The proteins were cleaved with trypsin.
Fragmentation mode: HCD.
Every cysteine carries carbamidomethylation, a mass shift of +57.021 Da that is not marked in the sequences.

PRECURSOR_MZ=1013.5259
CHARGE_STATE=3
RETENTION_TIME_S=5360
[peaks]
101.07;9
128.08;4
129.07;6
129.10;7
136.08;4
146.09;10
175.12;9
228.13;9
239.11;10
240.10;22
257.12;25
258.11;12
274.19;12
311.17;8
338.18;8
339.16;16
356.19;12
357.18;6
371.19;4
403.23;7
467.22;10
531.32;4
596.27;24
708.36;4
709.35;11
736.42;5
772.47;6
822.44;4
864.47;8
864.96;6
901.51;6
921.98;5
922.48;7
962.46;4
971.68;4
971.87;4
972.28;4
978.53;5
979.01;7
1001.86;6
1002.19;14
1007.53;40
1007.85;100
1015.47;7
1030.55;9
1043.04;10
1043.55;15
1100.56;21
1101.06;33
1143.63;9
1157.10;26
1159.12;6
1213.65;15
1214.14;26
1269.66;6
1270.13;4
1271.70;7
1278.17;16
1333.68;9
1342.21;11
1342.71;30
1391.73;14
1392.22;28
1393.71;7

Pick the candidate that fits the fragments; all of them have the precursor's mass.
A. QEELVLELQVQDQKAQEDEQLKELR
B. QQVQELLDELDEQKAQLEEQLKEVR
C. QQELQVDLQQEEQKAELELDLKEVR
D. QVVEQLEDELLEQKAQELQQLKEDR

Chosen: B (QQVQELLDELDEQKAQLEEQLKEVR). Matched b and y ions: 5 for A, 21 for B, 9 for C and 2 for D.

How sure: 99%
Labelled peaks: 101.07 is a1, 175.12 is y1, 228.13 is int. QV, 239.11 is b2-H2O, 240.10 is b2-NH3, 257.12 is b2, 258.11 is int. QE, 274.19 is y2, 338.18 is b3-H2O, 339.16 is b3-NH3, 356.19 is b3, 357.18 is int. VQE, 371.19 is int. QEL, 403.23 is y3, 467.22 is b4-NH3, 531.32 is y4, 596.27 is b5-NH3, 708.36 is b6-H2O, 709.35 is b6-NH3, 772.47 is y6, 822.44 is b7-NH3, 864.47 is y14++, 901.51 is y7, 921.98 is y15++, 922.48 is y15++ M+1, 978.53 is y16++, 1007.53 is precursor-H2O+++, 1007.85 is precursor-NH3+++, 1030.55 is y8, 1043.04 is y17++, 1043.55 is y17++ M+1, 1100.56 is y18++, 1101.06 is y18++ M+1, 1143.63 is y9, 1157.10 is y19++, 1213.65 is y20++, 1214.14 is y20++ M+1, 1269.66 is y21-NH3++, 1271.70 is y10, 1278.17 is y21++, 1333.68 is y22-NH3++, 1342.21 is y22++, 1342.71 is y22++ M+1, 1391.73 is y23++, 1392.22 is y23++ M+1